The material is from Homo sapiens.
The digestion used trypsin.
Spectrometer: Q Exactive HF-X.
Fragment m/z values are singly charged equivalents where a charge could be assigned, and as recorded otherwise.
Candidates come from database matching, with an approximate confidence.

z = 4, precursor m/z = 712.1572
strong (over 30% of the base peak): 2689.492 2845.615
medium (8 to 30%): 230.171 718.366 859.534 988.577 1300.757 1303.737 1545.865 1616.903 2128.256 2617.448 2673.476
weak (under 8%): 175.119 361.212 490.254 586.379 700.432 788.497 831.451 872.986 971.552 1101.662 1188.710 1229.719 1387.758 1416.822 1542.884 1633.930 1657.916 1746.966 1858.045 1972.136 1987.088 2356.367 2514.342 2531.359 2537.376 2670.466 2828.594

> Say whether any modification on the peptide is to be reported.
Yes, modified as follows: a TMT 6/10/11-plex tag on the N-terminus, a TMT 6/10/11-plex tag on K6 and a TMT 6/10/11-plex tag on K17.

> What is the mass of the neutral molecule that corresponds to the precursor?
The neutral mass is 2844.600 Da, from (m/z − 1.00728) × 4.

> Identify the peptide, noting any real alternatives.
(+229.16)-MEIDLK(+229.16)DLEAQIEAANK(+229.16)AR
Reliability: 99%

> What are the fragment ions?
175.119: y1+
230.171: tag ion
361.212: b1+
490.254: b2+
586.379: int(DLK(+229.16))
700.432: y4-NH3+
718.366: b4+
788.497: y5+
831.451: b5+
859.534: y6+
872.986: b11++
971.552: y7-NH3+
988.577: y7+
1101.662: y8+
1188.710: b6+
1229.719: y9+
1300.757: y10+
1303.737: b7+
1416.822: b8+
1542.884: y12+
1545.865: b9+
1616.903: b10+
1657.916: y13+
1858.045: b12+
1987.088: b13+
2128.256: y15+
2356.367: y17+
2845.615: precursor+